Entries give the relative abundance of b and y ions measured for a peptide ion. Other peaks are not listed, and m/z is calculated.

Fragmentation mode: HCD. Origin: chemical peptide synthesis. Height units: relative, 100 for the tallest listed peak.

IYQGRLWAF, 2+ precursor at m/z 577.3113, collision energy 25
166.086	26	y(1)
237.123	23	y(2)
277.155	30	b(2)
405.213	8	b(3)
423.203	3	y(3)
439.238	12	y(7)++
459.253	7	b(7)++
494.772	19	b(8)++
520.769	16	y(8)++
618.336	5	b(5)
692.388	2	y(5)
731.420	11	b(6)
749.409	44	y(6)
877.468	100	y(7)
917.499	30	b(7)
988.536	24	b(8)
1040.531	25	y(8)

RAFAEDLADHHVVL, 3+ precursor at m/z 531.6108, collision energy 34
132.102	16	y(1)
228.146	2	b(2)
231.170	18	y(2)
288.150	2	b(5)++
345.664	2	b(6)++
375.214	8	b(3)
402.206	1	b(7)++
446.251	20	b(4)
467.298	5	y(4)
563.767	32	b(10)++
575.294	18	b(5)
604.357	4	y(5)
632.297	100	b(11)++
681.831	29	b(12)++
690.321	79	b(6)
719.383	3	y(6)
731.365	3	b(13)++
790.421	5	y(7)
803.405	9	b(7)
874.442	3	b(8)
989.469	22	b(9)
1126.528	40	b(10)

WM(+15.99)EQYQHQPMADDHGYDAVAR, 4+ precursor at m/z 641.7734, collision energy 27
175.119	4	y(1)
334.122	12	b(2)
416.262	5	y(4)
444.720	4	y(8)++
473.210	4	y(13)+++
502.233	23	y(9)++
510.206	16	b(7)++
531.289	2	y(5)
559.747	4	y(10)++
561.583	9	y(15)+++
574.235	18	b(8)++
595.265	9	y(11)++
604.269	9	y(16)+++
658.623	12	y(17)+++
660.786	4	y(12)++
694.352	9	y(6)
701.310	14	y(18)+++
709.312	100	y(13)++
744.324	61	y(19)+++
751.373	19	y(7)
793.336	42	y(20)+++
841.871	9	y(15)++
888.432	5	y(8)
905.900	28	y(16)++

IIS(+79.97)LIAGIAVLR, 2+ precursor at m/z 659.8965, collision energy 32
175.119	7	y(1)
227.175	12	b(2)
288.203	4	y(2)
387.271	4	y(3)
394.174	13	b(3)
458.309	11	y(4)
507.258	3	b(4)
571.393	6	y(5)
603.354	3	y(11)++
620.342	1	b(5)
628.414	45	y(6)
699.451	100	y(7)
812.535	49	y(8)
925.619	11	y(9)
1092.618	15	y(10)

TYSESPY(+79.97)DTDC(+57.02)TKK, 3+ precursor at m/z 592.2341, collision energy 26
147.113	3	y(1)
265.118	19	b(2)
352.150	2	b(3)
376.684	2	y(6)++
536.286	2	y(4)
604.239	48	y(9)++
647.755	45	y(10)++
651.313	1	y(5)
712.276	5	y(11)++
752.361	3	y(6)
755.792	100	y(12)++
837.324	7	y(13)++
867.388	2	y(7)
1207.470	4	y(9)
1294.502	2	y(10)

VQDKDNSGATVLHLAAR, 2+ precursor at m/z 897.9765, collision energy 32
175.119	25	y(1)
228.134	37	b(2)
246.156	17	y(2)
317.193	40	y(3)
343.161	26	b(3)
430.277	45	y(4)
471.256	6	b(4)
567.336	70	y(5)
586.283	38	b(5)
605.339	6	y(12)++
662.852	5	y(13)++
680.420	62	y(6)
700.326	17	b(6)
726.900	67	y(14)++
775.402	10	b(15)++
779.489	28	y(7)
784.413	63	y(15)++
787.358	15	b(7)
844.380	4	b(8)
848.442	24	y(16)++
880.536	56	y(8)
915.417	6	b(9)
951.573	25	y(9)
1008.595	90	y(10)
1016.464	4	b(10)
1095.627	74	y(11)
1115.533	4	b(11)
1209.670	91	y(12)
1228.617	7	b(12)
1324.697	100	y(13)
1365.676	12	b(13)
1452.792	12	y(14)
1478.760	10	b(14)
1549.797	8	b(15)
1567.819	40	y(15)
1620.834	5	b(16)

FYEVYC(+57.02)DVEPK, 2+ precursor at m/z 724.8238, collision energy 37
147.113	14	y(1)
244.166	100	y(2)
311.139	70	b(2)
373.208	9	y(3)
374.171	8	y(6)++
440.182	30	b(3)
472.277	17	y(4)
539.250	1	b(4)
587.304	12	y(5)
747.334	21	y(6)
910.398	37	y(7)
1009.466	18	y(8)
1138.509	17	y(9)
1301.572	3	y(10)

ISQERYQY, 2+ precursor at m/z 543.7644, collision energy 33
182.081	18	y(1)
201.123	11	b(2)
310.140	3	y(2)
614.326	5	b(5)
629.304	10	y(4)
758.347	25	y(5)
777.389	6	b(6)
886.405	41	y(6)
905.448	8	b(7)
973.437	100	y(7)

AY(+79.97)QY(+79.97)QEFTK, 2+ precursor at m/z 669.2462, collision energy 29
147.113	19	y(1)
248.160	37	y(2)
315.074	100	b(2)
395.229	29	y(3)
443.133	27	b(3)
512.213	13	y(7)++
524.271	22	y(4)
633.728	27	y(8)++
652.330	18	y(5)
686.162	12	b(4)
895.360	71	y(6)
1023.418	46	y(7)
1090.332	4	b(7)

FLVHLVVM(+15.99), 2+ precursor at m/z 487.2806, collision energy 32
166.053	100	y(1)
261.160	12	b(2)
265.122	31	y(2)
497.287	22	b(4)
610.371	37	b(5)
709.440	27	b(6)
713.401	6	y(6)
808.508	10	b(7)